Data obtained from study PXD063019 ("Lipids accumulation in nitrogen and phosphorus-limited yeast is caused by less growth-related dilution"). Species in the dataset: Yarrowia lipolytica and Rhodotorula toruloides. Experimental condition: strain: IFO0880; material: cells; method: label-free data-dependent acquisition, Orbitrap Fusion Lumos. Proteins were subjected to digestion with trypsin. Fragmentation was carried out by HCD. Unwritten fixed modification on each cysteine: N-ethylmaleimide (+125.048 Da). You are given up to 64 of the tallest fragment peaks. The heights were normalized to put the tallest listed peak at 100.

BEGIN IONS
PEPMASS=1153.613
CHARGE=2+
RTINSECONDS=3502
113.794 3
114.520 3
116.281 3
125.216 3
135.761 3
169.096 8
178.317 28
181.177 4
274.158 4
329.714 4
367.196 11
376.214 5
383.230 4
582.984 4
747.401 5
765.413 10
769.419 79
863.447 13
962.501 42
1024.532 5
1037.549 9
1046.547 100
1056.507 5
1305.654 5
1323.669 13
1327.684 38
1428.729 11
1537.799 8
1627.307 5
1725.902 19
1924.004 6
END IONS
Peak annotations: [(169.096, "internal PA"), (367.196, "internal PAPT"), (376.214, "y4"), (383.230, "b4"), (747.401, "b8-18"), (765.413, "b8"), (769.419, "y8"), (863.447, "y18^2+"), (962.501, "y20^2+"), (1037.549, "y22-18^2+"), (1046.547, "y22^2+"), (1327.684, "y14"), (1428.729, "y15"), (1537.799, "b16"), (1725.902, "y18"), (1924.004, "y20")]
ID: TLPAPTPSLTPSSTSVPPQAAASK
Certainty: 0.90
Elemental formula: C101H168N26O35; Calculated mass: 2305.2165 Da; Backbone bonds with an ion: 8 of 23; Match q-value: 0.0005; From protein: BY PROTMAP: gi|472587559|gb|EMS25055.1| Pab1 binding protein [Rhodosporidium toruloides NP11] gi|647398607|emb|CDR42659.1| RHTO0S07e02674g1_1 [Rhodosporidium toruloides] (FGENESH: predicted gene_7.56, A0A0K3CH13); Residues: 466-489; Measured neutral mass: 2305.211 Da; Stretches of unproven order: T1-L2, P3-A4, P5-T6, P7-S8, P11-V16, P17-A20, A21-K24